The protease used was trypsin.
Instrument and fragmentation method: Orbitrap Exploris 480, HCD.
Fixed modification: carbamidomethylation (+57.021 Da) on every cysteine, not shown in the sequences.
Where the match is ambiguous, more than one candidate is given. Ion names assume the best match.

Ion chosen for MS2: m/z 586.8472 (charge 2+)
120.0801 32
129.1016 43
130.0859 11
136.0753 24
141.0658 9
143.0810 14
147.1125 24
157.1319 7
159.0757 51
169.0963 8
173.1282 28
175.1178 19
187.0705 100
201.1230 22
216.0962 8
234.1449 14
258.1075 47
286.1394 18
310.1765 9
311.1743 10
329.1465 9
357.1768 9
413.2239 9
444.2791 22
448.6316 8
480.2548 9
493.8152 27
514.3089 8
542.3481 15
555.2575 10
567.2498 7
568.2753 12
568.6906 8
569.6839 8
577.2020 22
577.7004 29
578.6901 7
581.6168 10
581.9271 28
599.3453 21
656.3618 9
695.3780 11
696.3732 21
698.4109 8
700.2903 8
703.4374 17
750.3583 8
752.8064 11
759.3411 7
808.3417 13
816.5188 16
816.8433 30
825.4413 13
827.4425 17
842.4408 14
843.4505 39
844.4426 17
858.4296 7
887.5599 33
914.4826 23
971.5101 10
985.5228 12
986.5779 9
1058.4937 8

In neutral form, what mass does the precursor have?
1171.680 Da, calculated as (m/z − 1.00728) × 2.

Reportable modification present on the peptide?
No, none to report.

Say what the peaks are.
129.10 -> y1-H2O | 130.09 -> y1-NH3 | 147.11 -> y1 | 159.08 -> a2 | 187.07 -> b2 | 234.14 -> y2 | 286.14 -> b3 | 357.18 -> b4 | 444.28 -> y8 2+ | 493.82 -> y9 2+ | 695.38 -> b7-H2O | 703.44 -> y6 | 816.52 -> y7 | 887.56 -> y8

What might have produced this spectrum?
  GEVALDKLISK 99%

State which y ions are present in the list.
y1, y2, y6, y7, y8 and y9.